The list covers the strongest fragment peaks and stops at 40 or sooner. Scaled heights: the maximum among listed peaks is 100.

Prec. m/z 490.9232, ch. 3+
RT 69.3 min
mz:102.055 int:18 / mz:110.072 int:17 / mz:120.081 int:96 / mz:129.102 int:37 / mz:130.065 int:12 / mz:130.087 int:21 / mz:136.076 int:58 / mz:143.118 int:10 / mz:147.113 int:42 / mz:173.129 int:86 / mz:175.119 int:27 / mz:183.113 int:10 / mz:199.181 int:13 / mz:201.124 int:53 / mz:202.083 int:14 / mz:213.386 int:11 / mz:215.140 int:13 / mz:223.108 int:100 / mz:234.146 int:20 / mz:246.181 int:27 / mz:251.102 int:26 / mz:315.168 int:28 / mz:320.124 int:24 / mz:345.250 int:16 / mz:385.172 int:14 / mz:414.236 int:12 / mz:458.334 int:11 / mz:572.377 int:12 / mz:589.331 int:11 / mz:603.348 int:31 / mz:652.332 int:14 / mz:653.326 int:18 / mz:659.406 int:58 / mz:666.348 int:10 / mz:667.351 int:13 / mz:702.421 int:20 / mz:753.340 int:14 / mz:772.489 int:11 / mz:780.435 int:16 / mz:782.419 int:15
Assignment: SYFGDELSNLVVK
Reliability: high, 99%
Mods: none
Monoisotopic mass: 1469.7402 Da
Precursor mass error: +5.1 ppm
Explained intensity: 72%
Residues the ladder does not order: S1-Y2, F3-E6
Fragment ions:
mz:102.055 int:18 <imm(E)> / mz:110.072 int:17 <unknown> / mz:120.081 int:96 <imm(F)> / mz:129.102 int:37 <y1-H2O> / mz:130.065 int:12 <unknown> / mz:130.087 int:21 <y1-NH3> / mz:136.076 int:58 <imm(Y)> / mz:143.118 int:10 <unknown> / mz:147.113 int:42 <y1> / mz:173.129 int:86 <y3^2> / mz:175.119 int:27 <unknown> / mz:183.113 int:10 <internal LS-H2O> / mz:199.181 int:13 <unknown> / mz:201.124 int:53 <internal LS> / mz:202.083 int:14 <internal SN> / mz:213.386 int:11 <unknown> / mz:215.140 int:13 <unknown> / mz:223.108 int:100 <a2> / mz:234.146 int:20 <unknown> / mz:246.181 int:27 <y2> / mz:251.102 int:26 <b2> / mz:315.168 int:28 <internal LSN> / mz:320.124 int:24 <internal FGD> / mz:345.250 int:16 <y3> / mz:385.172 int:14 <unknown> / mz:414.236 int:12 <internal SNLV> / mz:458.334 int:11 <y4> / mz:572.377 int:12 <y5> / mz:589.331 int:11 <unknown> / mz:603.348 int:31 <unknown> / mz:652.332 int:14 <unknown> / mz:653.326 int:18 <unknown> / mz:659.406 int:58 <y6> / mz:666.348 int:10 <unknown> / mz:667.351 int:13 <unknown> / mz:702.421 int:20 <unknown> / mz:753.340 int:14 <unknown> / mz:772.489 int:11 <y7> / mz:780.435 int:16 <unknown> / mz:782.419 int:15 <unknown>

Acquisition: Taxonomy: Maribacter sp. MAR_2009_72. Recorded for this sample: strain: MAR_2009_72 (DSM 29384); material: cells; medium: HaHa_100V with 0.3 g/L casamino acids; treatment: galactose; dose: 2 g/L; time: harvest at OD600 0.25. The proteins underwent trypsin digestion. Instrument used: Q Exactive HF. Fragmentation used: HCD.